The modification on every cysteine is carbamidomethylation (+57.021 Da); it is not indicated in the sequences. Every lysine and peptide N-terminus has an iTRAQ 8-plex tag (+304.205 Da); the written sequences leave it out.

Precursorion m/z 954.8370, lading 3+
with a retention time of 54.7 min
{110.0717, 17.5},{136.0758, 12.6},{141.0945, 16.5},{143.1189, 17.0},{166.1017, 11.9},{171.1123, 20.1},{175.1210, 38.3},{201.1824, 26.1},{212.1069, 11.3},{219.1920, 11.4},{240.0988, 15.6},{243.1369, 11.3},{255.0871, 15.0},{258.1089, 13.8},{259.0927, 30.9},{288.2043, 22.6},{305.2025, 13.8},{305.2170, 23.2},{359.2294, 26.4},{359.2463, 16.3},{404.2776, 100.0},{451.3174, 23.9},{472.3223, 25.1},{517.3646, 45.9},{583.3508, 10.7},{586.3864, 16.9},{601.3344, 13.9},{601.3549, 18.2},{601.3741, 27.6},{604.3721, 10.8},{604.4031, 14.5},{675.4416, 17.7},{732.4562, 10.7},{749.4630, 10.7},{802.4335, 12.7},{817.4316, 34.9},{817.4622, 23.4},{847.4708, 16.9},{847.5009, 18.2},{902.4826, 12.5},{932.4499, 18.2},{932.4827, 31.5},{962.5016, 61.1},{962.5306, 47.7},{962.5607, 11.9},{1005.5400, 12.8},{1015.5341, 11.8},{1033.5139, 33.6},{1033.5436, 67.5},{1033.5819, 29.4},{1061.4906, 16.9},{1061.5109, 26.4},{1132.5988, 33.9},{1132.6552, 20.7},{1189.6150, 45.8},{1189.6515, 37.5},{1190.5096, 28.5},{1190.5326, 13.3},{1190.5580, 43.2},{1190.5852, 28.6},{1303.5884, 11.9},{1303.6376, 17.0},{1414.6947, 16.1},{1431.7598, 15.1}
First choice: VLSAGDDAVGLEQLEEDTDEIALR
Est. probability: 99%
Lower-ranked matches: none found
Modified residues: only the fixed ones; Elemental formula: C114[13C]7H200N31[15N]O47; Calculated monoisotopic mass: 2861.4449 Da; Precursor mass error: +15.5 ppm; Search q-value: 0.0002; Precursor neutral mass: 2861.489 Da
Peak assignments:
  175.1210 y_1
  288.2043 y_2
  359.2463 y_3
  472.3223 y_4
  601.3741 y_5
  817.4316 y_7
  932.4827 y_8
  1061.5109 y_9
  1190.5580 y_10
  1303.6376 y_11
  404.2776 b_1
  517.3646 b_2
  604.4031 b_3
  675.4416 b_4
  732.4562 b_5
  847.4708 b_6
  962.5016 b_7
  1033.5436 b_8
  1132.5988 b_9
  1189.6515 b_10
  1431.7598 b_12
  583.3508 y_5-H2O
  1414.6947 y_12-NH3
  586.3864 b_3-H2O
  1015.5341 b_8-H2O
  143.1189 internal AV-CO
  171.1123 internal AV
  240.0988 internal EQ-H2O
  258.1089 internal EQ
  259.0927 internal EE

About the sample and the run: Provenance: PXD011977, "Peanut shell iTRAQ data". Material from Arachis hypogaea was analysed. Recorded for this sample: run type: fraction series; material: shell; extract: high-pH reversed-phase peptide fraction; itraq channels: mixed treatment conditions. The protease used was trypsin. The instrument was TripleTOF 5600.